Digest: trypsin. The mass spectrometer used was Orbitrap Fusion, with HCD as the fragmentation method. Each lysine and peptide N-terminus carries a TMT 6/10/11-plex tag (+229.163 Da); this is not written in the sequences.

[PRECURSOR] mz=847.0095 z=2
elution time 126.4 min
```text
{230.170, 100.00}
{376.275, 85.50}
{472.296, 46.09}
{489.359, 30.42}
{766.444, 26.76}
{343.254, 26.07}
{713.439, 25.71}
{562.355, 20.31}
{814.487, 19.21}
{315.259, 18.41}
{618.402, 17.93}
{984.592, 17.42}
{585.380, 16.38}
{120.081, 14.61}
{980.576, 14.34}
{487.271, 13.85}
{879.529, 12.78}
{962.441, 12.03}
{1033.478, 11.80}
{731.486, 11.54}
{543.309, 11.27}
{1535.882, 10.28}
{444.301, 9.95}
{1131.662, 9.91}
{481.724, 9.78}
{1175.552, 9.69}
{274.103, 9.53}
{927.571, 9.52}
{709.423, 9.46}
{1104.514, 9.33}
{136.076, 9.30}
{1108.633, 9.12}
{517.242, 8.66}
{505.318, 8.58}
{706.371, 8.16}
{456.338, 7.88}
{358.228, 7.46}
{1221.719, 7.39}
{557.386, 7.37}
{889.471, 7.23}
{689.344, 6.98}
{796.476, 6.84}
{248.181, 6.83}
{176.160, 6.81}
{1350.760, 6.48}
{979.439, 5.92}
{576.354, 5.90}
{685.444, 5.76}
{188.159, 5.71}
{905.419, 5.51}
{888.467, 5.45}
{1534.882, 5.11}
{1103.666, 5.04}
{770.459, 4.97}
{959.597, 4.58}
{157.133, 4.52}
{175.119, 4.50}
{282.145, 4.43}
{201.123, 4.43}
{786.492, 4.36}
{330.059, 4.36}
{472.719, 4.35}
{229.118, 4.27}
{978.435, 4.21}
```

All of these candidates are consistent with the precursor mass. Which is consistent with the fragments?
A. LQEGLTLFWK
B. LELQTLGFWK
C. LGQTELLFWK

B.

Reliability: very high, 99%
Assigned peaks:
120.081  F immonium
230.170  intact tag
315.259  a1
343.254  b1
376.275  y1
444.301  a2
472.296  b2
557.386  a3
562.355  y2
585.380  b3
685.444  a4
709.423  y3
713.439  b4
766.444  y4
786.492  a5
796.476  b5-H2O
814.487  b5
879.529  y5
927.571  b6
980.576  y6
984.592  b7
1103.666  a8
1108.633  y7
1131.662  b8
1221.719  y8
1350.760  y9